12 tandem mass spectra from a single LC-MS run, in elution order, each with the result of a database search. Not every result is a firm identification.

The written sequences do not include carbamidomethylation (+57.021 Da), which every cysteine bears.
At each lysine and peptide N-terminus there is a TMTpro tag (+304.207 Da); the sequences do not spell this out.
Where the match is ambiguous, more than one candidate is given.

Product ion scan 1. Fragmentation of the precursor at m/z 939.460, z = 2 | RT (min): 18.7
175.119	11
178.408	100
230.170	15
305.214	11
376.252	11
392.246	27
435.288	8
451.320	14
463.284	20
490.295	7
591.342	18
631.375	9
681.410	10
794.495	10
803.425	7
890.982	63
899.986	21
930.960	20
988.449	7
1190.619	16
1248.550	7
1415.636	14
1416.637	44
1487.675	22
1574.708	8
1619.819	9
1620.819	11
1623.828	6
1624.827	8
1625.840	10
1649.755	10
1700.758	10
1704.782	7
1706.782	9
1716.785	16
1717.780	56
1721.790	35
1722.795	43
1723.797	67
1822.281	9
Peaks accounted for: 392.246: b1, 463.284: b2, 1415.636: y13, 175.119: y1, 305.214: tag ion, 631.375: b4, 435.288: a2, 988.449: y9
Interpretation: SAPAMQSSGSFNYAR (confidence 80%)
Measured neutral mass: 1876.905 Da

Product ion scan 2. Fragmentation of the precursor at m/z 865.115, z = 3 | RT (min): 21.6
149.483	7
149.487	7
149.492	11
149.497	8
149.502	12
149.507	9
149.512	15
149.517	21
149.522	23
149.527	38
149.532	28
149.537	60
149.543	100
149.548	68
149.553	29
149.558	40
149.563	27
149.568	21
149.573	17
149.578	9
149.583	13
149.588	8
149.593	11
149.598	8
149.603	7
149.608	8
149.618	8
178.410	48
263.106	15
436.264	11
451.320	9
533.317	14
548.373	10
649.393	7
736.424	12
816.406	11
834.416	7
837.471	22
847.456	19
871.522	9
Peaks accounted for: 533.317: y7++, 816.406: b5-H2O, 436.264: y5++, 548.373: y2, 451.320: y1, 871.522: y5, 834.416: b5
Interpretation: EEAEAPVED[Dehydrated]GSQPPPPEPK (confidence 15%) / EEAEAPVEDGS[Dehydrated]QPPPPEPK (confidence 10%) / EEAEAPVE[Dehydrated]DGSQPPPPEPK (confidence 10%)
These differ only in where the modification sits.
Measured neutral mass: 2592.323 Da

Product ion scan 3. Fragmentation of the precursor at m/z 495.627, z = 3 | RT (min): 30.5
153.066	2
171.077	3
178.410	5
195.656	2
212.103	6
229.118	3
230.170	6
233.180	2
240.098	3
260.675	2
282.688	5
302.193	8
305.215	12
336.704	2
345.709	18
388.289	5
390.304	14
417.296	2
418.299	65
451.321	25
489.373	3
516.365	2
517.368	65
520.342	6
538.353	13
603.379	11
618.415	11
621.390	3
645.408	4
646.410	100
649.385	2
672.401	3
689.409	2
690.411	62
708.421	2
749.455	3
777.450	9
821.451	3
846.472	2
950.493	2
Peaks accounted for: 646.410: b3, 517.368: b2, 418.299: b1, 690.411: y4-H2O, 451.321: y1, 345.709: y4-H2O++, 390.304: a1, 538.353: y2, 305.215: tag ion, 618.415: a3, 603.379: y3-H2O, 777.450: b4, 302.193: y3-H2O++, 520.342: y2-H2O, 821.451: y5-H2O, 489.373: a2, 621.390: y3, 171.077: internal ST[Dehydrated], 229.118: internal VE, 749.455: a4, 846.472: b5-H2O, 153.066: internal ST[Dehydrated]-H2O, 260.675: y2-H2O++, 708.421: y4, 950.493: y6-H2O
Interpretation: IVEMST[Dehydrated]SK (confidence 80%) / IVEMSTS[Dehydrated]K (confidence 5%)
These differ only in where the modification sits.
Measured neutral mass: 1483.859 Da

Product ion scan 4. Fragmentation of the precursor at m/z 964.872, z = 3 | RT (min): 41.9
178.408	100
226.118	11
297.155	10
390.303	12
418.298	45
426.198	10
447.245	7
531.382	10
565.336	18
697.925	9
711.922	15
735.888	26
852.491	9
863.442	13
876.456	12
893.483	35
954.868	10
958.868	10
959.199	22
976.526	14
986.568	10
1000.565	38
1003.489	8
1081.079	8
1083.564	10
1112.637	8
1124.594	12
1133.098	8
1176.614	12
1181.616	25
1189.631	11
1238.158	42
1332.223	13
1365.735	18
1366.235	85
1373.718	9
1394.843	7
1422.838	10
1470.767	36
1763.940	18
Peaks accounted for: 418.298: b1, 1238.158: y25++, 1000.565: b17++, 1470.767: y15, 893.483: y9, 735.888: y15++, 1181.616: y24++, 959.199: prec-NH3+++, 1763.940: y18, 565.336: b8++, 711.922: b11++, 1124.594: y23++, 876.456: y9-NH3, 390.303: a1, 1189.631: y12, 226.118: internal QP, 958.868: prec-H2O+++, 531.382: b2, 1422.838: b11, 297.155: internal PAQ, 1373.718: y14, 852.491: b14++, 1112.637: b8-NH3, 1081.079: y22++, 1394.843: a11, 447.245: y9++
Interpretation: IINSSGPRPPVPPSPAQPPPGVSPSR (confidence 90%)
Bonds covered: 9 of 25; Taxon: Homo sapiens; Measured neutral mass: 2891.594 Da

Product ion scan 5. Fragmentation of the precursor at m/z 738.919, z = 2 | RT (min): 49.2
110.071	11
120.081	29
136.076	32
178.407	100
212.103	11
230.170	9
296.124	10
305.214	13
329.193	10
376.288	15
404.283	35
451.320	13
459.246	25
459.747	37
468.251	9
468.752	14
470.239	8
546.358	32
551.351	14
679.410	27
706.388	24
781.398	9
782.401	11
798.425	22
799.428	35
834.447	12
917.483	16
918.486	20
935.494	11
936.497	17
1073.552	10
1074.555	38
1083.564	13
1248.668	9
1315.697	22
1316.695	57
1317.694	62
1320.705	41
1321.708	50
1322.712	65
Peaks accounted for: 404.283: b1, 120.081: immonium F, 679.410: b3, 798.425: y7, 376.288: a1, 551.351: b2, 305.214: tag ion, 1073.552: y9, 329.193: y3, 781.398: y7-NH3
Interpretation: VFQPPFQPGR (confidence 55%)
Measured neutral mass: 1475.823 Da

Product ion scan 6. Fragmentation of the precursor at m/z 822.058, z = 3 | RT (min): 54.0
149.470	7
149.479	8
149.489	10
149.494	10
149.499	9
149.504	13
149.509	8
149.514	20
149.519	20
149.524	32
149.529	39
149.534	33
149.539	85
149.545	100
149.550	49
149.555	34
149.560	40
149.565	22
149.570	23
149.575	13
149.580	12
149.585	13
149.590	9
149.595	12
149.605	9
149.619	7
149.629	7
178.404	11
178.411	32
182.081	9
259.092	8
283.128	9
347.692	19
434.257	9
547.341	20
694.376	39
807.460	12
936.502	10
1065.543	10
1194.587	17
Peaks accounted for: 694.376: b3, 547.341: b2, 1194.587: b7, 807.460: b4, 1065.543: b6, 936.502: b5, 434.257: b1, 283.128: y2, 182.081: y1
Interpretation: EIM[Oxidation]LEEEPSITSGESQTTY (confidence 99%)
Bonds covered: 9 of 18; Taxon: Homo sapiens; Measured neutral mass: 2463.152 Da

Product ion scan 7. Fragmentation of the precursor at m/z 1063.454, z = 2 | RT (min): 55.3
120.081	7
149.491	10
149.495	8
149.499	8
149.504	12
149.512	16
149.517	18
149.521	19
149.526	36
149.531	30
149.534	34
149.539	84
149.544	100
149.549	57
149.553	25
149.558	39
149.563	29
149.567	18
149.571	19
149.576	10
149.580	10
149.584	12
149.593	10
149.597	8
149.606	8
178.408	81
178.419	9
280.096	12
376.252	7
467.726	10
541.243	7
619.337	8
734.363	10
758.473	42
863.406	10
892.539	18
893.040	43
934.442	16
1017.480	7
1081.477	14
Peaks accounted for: 934.442: b7, 1081.477: b8, 280.096: y2, 734.363: b5, 863.406: b6, 619.337: b4, 1017.480: b8-CH4SO, 376.252: b1, 120.081: immonium F
Interpretation: AAGDDEAM[Oxidation]FIDENFCT (confidence 90%)
Bonds covered: 7 of 15; Taxon: Homo sapiens; Measured neutral mass: 2124.893 Da

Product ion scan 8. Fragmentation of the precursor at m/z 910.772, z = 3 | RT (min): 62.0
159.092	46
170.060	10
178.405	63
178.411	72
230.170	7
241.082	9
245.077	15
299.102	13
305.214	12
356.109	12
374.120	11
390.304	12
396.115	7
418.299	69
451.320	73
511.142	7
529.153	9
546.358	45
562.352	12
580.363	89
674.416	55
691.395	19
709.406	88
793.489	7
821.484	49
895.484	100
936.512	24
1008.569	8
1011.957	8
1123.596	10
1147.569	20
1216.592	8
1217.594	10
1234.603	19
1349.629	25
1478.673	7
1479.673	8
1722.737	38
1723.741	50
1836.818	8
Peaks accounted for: 895.484: y4, 580.363: y2, 709.406: y3, 451.320: y1, 418.299: b1, 674.416: b3, 1723.741: b13 13C, 821.484: b4, 159.092: immonium W, 546.358: b2, 1722.737: b13, 1349.629: b10, 936.512: b5, 1147.569: b8, 1234.603: b9, 691.395: y3-H2O, 245.077: internal DE, 305.214: tag ion, 562.352: y2-H2O, 356.109: internal DEE-H2O, 390.304: a1, 374.120: internal DEE, 1123.596: y6, 1217.594: b9-H2O 13C, 1008.569: y5, 1216.592: b9-H2O, 1479.673: y9-NH3, 793.489: a4, 1478.673: b11
Interpretation: IQQFDD[Dehydrated]GGSDEEDIWEEK (confidence 80%)
Measured neutral mass: 2729.294 Da

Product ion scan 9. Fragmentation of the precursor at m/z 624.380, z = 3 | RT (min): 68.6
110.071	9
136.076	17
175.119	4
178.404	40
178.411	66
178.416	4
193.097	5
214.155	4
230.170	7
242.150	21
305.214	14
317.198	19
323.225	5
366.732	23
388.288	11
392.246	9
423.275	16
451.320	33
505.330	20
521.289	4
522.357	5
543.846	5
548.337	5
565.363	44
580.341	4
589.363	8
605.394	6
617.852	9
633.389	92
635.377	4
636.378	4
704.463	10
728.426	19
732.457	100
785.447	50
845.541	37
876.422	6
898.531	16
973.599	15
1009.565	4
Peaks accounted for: 732.457: b4, 633.389: b3, 785.447: y4, 565.363: y2, 845.541: b5, 451.320: y1, 242.150: internal LQ, 505.330: b2, 728.426: y3, 136.076: immonium Y, 898.531: y5, 973.599: b6, 305.214: tag ion, 704.463: a4, 392.246: b1, 605.394: a3, 548.337: y2-NH3, 1009.565: y6-NH3, 214.155: internal LQ-CO
Interpretation: SLQVLQLGYNK (confidence 99%)
Bonds covered: 10 of 10; Taxon: Homo sapiens; Measured neutral mass: 1870.118 Da

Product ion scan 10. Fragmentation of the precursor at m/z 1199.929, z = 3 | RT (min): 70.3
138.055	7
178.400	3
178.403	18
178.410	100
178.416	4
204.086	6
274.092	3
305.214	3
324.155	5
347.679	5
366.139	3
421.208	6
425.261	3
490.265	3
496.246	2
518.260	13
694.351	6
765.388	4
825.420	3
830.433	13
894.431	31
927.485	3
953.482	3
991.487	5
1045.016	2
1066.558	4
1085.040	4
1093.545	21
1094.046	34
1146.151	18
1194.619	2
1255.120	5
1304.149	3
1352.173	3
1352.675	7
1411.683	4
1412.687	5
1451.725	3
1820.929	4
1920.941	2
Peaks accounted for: 1094.046: y20++ 13C, 894.431: b5, 1093.545: y20++, 830.433: b5-CH4SO, 518.260: internal PPPPE, 1352.675: y25++ 13C, 421.208: internal EPPP, 694.351: b3, 1255.120: y23++, 991.487: b6, 1412.687: b10 13C, 324.155: internal EPP, 1066.558: y9, 1085.040: y20-NH3++, 765.388: b4, 1411.683: b10, 825.420: y7, 927.485: b6-CH4SO, 1451.725: y12, 953.482: y8, 305.214: tag ion, 425.261: y3, 1352.173: y25++, 1194.619: y10, 1920.941: y17, 1045.016: y19++
Interpretation: NQM[Oxidation]AEPPPPEPPAGPSEVEQQLQAEAEHLR with an M+1 precursor (confidence 90%)
Bonds covered: 14 of 29; Taxon: Homo sapiens; Measured neutral mass: 3596.765 Da (M+1 peak)

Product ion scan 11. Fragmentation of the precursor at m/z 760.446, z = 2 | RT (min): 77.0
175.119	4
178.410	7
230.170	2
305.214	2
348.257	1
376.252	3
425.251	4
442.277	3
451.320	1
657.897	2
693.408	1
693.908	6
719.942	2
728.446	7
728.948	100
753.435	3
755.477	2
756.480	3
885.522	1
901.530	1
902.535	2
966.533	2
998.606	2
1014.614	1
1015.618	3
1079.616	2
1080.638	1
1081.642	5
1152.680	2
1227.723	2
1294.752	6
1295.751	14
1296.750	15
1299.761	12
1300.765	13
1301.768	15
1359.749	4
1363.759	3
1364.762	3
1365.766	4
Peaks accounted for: 728.446: prec-CH4SO++, 425.251: y4-NH3, 175.119: y1, 442.277: y4, 376.252: b1, 755.477: y7, 305.214: tag ion, 902.535: b6-CH4SO 13C, 901.530: b6-CH4SO, 348.257: a1, 1080.638: y10-CH4SO, 1014.614: b7-CH4SO
Interpretation: AM[Oxidation]LESLLPGIR (confidence 70%)
Measured neutral mass: 1518.877 Da

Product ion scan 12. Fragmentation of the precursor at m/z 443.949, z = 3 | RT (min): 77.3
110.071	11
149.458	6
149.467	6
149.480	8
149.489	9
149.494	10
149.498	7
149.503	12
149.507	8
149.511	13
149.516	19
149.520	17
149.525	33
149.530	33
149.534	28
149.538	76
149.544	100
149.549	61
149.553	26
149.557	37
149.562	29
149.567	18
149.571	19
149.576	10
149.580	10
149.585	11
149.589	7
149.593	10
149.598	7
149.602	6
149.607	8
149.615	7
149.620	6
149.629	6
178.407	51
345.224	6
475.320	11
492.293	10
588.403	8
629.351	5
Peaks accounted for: 475.320: b2, 110.071: immonium H, 492.293: y4, 588.403: b3, 345.224: y3, 629.351: y5
Interpretation: GLILHFLGR (confidence 65%)
Measured neutral mass: 1328.825 Da

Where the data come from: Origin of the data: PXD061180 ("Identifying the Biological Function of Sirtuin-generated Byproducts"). The sample was taken from Homo sapiens. Sample conditions: strain: HCT116; material: cell lysate; extract: soluble fraction after 48-58 °C heat gradient; multiplexed treatments: water control, O-acetyl-ADP-ribose, ADP-ribose, nicotinamide, NAD, AMP (1 mM each). Digestion enzyme: trypsin. The fragmentation method was HCD, and the measurements were made on Orbitrap Fusion Lumos.